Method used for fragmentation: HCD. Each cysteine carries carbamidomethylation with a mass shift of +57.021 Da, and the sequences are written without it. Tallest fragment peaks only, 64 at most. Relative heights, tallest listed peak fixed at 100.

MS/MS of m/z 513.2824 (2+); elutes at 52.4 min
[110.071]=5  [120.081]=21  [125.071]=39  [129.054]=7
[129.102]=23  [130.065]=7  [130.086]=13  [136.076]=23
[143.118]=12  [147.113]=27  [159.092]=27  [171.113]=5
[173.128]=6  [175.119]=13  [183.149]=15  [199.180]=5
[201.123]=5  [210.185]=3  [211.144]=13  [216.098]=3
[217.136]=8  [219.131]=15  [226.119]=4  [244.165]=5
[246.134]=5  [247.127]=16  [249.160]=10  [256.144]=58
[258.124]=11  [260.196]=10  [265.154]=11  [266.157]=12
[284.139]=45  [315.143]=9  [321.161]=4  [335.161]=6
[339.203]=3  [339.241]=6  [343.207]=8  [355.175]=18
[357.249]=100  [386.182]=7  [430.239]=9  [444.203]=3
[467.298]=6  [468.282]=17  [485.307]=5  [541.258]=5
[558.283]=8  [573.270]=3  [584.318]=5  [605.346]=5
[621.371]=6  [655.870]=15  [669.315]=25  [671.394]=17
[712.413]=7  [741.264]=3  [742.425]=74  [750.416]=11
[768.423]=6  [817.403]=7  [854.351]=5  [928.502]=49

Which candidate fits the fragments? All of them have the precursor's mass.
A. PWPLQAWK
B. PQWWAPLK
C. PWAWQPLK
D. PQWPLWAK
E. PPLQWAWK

Choice C, PWAWQPLK. Looking at matched b and y ions, we get 4 for A, 6 for B, 11 for C, 3 for D and 2 for E.

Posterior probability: 99%
Matched peaks:
147.113 y1
260.196 y2
357.249 y3
485.307 y4
671.394 y5
742.425 y6
928.502 y7
284.139 b2
355.175 b3
541.258 b4
669.315 b5
129.102 y1-H2O
130.086 y1-NH3
339.241 y3-H2O
467.298 y4-H2O
468.282 y4-NH3
256.144 a2
183.149 internal-PL-CO
211.144 internal-PL
226.119 internal-QP
258.124 internal-WA
315.143 internal-WQ
339.203 internal-QPL
386.182 internal-AWQ
444.203 internal-WAW
159.092 immonium W